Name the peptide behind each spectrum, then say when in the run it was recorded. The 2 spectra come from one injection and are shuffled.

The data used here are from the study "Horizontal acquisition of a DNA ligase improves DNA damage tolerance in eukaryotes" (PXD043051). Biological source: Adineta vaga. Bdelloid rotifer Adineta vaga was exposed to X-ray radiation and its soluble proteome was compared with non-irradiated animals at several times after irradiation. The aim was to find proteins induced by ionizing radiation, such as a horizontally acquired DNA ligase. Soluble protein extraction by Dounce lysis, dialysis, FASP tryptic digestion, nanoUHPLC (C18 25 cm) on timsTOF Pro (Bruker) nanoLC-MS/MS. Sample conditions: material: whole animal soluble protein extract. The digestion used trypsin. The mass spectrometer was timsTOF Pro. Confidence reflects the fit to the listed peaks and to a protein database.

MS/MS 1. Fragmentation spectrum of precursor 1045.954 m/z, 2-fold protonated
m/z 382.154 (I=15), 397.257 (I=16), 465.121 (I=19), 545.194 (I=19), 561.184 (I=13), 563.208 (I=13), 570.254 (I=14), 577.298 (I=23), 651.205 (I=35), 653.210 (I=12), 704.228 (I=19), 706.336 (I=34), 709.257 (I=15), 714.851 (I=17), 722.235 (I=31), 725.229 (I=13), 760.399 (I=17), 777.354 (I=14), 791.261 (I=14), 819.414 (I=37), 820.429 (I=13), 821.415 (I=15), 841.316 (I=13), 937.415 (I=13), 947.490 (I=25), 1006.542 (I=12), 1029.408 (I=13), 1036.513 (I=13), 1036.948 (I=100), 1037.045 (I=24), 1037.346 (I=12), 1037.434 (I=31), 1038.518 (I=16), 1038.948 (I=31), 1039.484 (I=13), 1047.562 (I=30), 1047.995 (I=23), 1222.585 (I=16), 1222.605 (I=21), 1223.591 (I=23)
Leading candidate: C[Carbamidomethyl]GSC[Carbamidomethyl]WAFSSTGALEGHHAR
Confidence: almost certain
Assignments:
- b4, 465.121
- y5, 577.298
- b5, 651.205
- b6-18, 704.228
- y6, 706.336
- b6, 722.235
- y7, 819.414
- y17^2, 937.415
- y9, 947.490
- p-18^2, 1036.948
- p-17^2, 1037.434
- y12, 1222.585
- y12+i, 1223.591
RT: 51.4 min

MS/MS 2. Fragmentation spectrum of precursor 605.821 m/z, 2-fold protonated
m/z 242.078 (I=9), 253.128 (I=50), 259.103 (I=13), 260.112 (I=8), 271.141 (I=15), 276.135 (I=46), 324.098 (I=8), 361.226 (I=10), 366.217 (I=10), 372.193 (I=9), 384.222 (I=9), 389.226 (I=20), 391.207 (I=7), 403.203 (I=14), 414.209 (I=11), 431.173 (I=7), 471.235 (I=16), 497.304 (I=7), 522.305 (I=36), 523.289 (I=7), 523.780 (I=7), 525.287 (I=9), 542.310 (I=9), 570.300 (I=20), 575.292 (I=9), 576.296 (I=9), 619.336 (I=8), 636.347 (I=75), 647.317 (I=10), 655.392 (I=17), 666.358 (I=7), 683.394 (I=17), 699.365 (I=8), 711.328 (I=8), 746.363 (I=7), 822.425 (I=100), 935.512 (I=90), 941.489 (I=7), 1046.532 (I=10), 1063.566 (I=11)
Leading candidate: FQLWNGVLPH
Confidence: almost certain
Assignments:
- y2, 253.128
- NGV internal, 271.141
- b2, 276.135
- a3, 361.226
- y3, 366.217
- b3-17, 372.193
- NGVL internal, 384.222
- y7-17^2, 403.203
- LWNG internal, 471.235
- y5, 522.305
- y9-17^2, 523.780
- b4, 575.292
- y6, 636.347
- b6, 746.363
- y7, 822.425
- y8, 935.512
- b8-17, 941.489
- y9-17, 1046.532
- y9, 1063.566
RT: 75.2 min